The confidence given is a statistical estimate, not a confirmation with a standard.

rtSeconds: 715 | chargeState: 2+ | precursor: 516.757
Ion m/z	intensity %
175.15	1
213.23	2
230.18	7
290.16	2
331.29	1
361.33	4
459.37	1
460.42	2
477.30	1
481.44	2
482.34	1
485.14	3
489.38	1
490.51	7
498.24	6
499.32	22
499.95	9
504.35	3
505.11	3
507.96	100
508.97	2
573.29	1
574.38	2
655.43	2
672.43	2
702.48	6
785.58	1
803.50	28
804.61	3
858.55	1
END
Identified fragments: 290.16 [y2], 361.33 [y3], 574.38 [y5], 702.48 [y6], 803.50 [y7], 230.18 [b2], 331.29 [b3], 672.43 [b6], 655.43 [b6-17], 507.96 [p-18^2+], 804.61 [y7 isotope]
Best hit: TQTQNVADR, probability 0.99
Elemental formula: C40H69N15O17; Calculated mass: 1031.4996 Da; Share of listed intensity explained: 70%; Bond coverage: 5 of 8

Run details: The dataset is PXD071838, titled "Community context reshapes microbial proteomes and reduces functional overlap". Enzymatic digestion was performed using trypsin. Method used for fragmentation: CID. Fragment masses are of low resolution, good to about 0.5 m/z.